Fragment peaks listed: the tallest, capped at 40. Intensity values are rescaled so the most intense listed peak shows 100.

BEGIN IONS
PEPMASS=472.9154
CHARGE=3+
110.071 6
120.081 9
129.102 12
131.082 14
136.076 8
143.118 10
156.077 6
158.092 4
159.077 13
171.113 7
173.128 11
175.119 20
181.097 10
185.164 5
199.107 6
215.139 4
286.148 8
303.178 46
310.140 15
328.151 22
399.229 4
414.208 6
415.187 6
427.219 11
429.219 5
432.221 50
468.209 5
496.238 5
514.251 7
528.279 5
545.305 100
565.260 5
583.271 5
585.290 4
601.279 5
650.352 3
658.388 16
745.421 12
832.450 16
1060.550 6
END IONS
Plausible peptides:
1. ASPTEVSSILEQR, probability 99%
PTMs: none
Monoisotopic mass: 1415.7256 Da
Error: -0.9 ppm
Explained intensity: 79%
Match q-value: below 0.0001
Protein match: ATP synthase subunit alpha (BJF96_g10129, A0A2J8E1K6)
Residues whose order the peaks leave open: A1-S2, P3-V6
Peak assignments: y1 = 175.119 | y2 = 303.178 | y3 = 432.221 | y4 = 545.305 | y5 = 658.388 | y6 = 745.421 | y7 = 832.450 | b2 = 159.077 | b6 = 585.290 | y1-NH3 = 158.092 | y2-NH3 = 286.148 | y3-H2O = 414.208 | y4-NH3 = 528.279 | b5-H2O = 468.209 | a2 = 131.082 | internal-PT-CO = 171.113 | internal-PT-H2O = 181.097 | internal-PT = 199.107 | internal-PTE-H2O = 310.140 | internal-PTE = 328.151 | internal-PTEV = 427.219 | internal-PTEVS = 514.251 | internal-PTEVSS = 601.279

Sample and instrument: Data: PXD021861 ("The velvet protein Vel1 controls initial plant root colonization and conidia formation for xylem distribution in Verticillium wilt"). Sample origin: Verticillium dahliae JR2. Sample details: strain: JR2; material: mycelium; medium: potato dextrose medium; time: 72 h growth; extract: GFP-Trap affinity pull-down. The sample was digested using trypsin. Instrument | Q Exactive HF. Charge deconvolution was applied to those fragments whose charge was readable.